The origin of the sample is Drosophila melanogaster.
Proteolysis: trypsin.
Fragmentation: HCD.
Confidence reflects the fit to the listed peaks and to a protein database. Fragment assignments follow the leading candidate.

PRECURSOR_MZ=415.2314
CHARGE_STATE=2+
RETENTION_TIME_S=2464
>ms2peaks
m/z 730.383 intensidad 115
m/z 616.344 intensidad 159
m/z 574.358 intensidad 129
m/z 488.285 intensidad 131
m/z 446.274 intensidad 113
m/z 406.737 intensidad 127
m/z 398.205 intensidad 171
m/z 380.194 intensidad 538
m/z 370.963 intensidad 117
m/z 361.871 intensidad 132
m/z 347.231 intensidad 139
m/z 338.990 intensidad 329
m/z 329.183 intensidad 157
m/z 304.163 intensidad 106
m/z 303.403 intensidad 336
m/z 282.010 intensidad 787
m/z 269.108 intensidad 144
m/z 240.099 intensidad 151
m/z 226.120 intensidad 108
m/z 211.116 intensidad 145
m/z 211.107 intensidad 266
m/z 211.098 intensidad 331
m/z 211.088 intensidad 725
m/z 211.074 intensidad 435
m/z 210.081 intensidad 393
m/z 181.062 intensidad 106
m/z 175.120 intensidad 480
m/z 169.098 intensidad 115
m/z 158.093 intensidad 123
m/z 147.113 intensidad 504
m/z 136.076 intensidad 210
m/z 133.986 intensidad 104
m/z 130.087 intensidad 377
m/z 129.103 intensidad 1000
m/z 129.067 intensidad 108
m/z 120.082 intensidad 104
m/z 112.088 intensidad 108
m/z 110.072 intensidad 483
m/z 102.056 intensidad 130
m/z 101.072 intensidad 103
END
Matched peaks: 175.120: y1, 616.344: y5, 488.285: y4, 102.056: immonium E, 158.093: y1-NH3, 730.383: y6, 112.088: immonium R-NH3, 304.163: y2, 101.072: immonium Q
Shortlist:
1. VNQAIER, high
Theoretical neutral mass: 828.4454 Da; Error: +3.5 ppm; Share of listed intensity explained: 14%; Bond coverage: 5 of 6; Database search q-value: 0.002; Protein match: Probable cytochrome P450 12c1, mitochondrial (Cyp12c1, Q9VVR9); Species: Drosophila melanogaster; Measured neutral mass: 828.448 Da